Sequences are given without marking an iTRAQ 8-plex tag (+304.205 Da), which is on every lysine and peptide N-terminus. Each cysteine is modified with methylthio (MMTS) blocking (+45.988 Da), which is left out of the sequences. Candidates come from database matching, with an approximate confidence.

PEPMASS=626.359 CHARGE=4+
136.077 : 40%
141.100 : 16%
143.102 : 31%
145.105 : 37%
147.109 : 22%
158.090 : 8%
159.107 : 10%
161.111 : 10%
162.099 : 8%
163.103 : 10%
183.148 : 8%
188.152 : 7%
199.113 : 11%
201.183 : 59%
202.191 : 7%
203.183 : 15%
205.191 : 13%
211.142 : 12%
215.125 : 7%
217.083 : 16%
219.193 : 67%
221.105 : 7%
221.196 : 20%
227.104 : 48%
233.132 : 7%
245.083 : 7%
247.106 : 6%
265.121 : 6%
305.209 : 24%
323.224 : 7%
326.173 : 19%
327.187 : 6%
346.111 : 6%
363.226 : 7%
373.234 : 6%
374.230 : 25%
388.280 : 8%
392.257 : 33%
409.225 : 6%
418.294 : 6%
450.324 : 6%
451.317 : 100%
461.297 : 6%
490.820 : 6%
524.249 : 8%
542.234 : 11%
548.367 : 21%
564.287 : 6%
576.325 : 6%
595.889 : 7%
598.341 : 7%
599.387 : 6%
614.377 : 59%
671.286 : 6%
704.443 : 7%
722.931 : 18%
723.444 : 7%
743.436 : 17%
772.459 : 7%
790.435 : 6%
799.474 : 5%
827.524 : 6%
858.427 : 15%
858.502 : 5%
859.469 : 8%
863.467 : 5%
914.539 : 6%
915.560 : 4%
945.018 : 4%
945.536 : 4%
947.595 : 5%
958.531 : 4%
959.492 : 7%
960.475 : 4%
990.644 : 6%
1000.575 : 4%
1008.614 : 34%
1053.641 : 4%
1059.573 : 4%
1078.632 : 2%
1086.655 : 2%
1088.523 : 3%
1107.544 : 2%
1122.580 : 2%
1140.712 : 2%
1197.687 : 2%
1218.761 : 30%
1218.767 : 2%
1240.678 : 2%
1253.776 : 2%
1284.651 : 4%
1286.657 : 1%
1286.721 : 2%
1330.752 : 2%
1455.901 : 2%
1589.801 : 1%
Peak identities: 451.317 y(1)+, 614.377 y(2)+, 959.492 y(5)+, 1284.651 y(8)+, 576.325 b(3)+, 1008.614 b(4)+, 1218.767 b(6)+, 722.931 b(8)++, 772.459 b(9)++, 945.018 b(12)++, 461.297 a(2)+, 671.286 int PEVTDE, 827.524 int PSKPL, 136.077 Imm-Y, 305.209 whole tag
Top hit: SPSKPLPEVTDEYK
ID confidence: secure
Modifications: only the fixed ones
Calculated mass: 2501.4145 Da
Explained intensity: 27%
Bond coverage: 7 of 13
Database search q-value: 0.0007
Source protein: Lupus La protein (SSB, P05455)
Neutral mass: 2501.407 Da
Stretches of unproven order: S1-S3, P5-L6, P7-E8, T10-E12

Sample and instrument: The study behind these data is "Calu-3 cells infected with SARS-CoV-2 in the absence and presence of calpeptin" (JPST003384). Sampled organism(s): Homo sapiens. The sample: strain: Calu-3; material: cells. The digest was prepared with trypsin. The measurements were made on TripleTOF 5600.